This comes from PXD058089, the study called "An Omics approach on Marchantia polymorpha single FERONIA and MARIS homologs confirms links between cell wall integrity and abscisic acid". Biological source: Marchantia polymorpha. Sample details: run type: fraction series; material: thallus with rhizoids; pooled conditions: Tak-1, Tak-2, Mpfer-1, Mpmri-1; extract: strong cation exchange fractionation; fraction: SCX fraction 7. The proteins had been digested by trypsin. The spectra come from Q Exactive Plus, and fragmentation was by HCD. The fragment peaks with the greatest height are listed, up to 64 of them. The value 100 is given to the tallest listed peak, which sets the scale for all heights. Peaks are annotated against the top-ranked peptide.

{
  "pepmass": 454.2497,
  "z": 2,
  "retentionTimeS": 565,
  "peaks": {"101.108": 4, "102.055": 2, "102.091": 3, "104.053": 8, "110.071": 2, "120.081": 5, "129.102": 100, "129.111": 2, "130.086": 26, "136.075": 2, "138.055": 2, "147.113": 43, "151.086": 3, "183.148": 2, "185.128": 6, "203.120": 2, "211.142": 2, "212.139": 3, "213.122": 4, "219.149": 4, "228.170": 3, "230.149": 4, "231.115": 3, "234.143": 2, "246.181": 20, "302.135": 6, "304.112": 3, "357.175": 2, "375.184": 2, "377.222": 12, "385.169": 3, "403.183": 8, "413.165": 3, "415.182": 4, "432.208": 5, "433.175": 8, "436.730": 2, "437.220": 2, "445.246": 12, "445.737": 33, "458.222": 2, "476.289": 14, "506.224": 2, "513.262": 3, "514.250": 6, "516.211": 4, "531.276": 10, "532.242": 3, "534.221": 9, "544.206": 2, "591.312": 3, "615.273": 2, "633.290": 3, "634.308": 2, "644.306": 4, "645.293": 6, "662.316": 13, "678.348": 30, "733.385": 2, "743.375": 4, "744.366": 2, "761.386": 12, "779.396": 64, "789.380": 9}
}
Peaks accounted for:
a1 101.11
immonium M 104.05
y1-H2O 129.10
y1-NH3 130.09
y1 147.11
internal VM-CO 203.12
b2-H2O 212.14
b2-NH3 213.12
y2-H2O 228.17
b2 230.15
internal VM 231.12
y2 246.18
internal SDV 302.14
internal TSD 304.11
y3 377.22
internal TSDV 403.18
b4-NH3 415.18
b4 432.21
internal SDVM 433.18
parent-H2O^2 445.25
parent-NH3^2 445.74
y4 476.29
b5-H2O 513.26
b5-NH3 514.25
b5 531.28
y5 591.31
b6-H2O 644.31
b6-NH3 645.29
b6 662.32
y6 678.35
a7 733.39
b7-H2O 743.38
b7-NH3 744.37
b7 761.39
y7 779.40
Best candidate: KTSDVMVK, firm, 99%
Modifications: none; Mass error: +0.4 ppm; Share of listed intensity explained: 85%; Backbone bonds with an ion: 7 of 7; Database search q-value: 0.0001; Measured neutral mass: 906.485 Da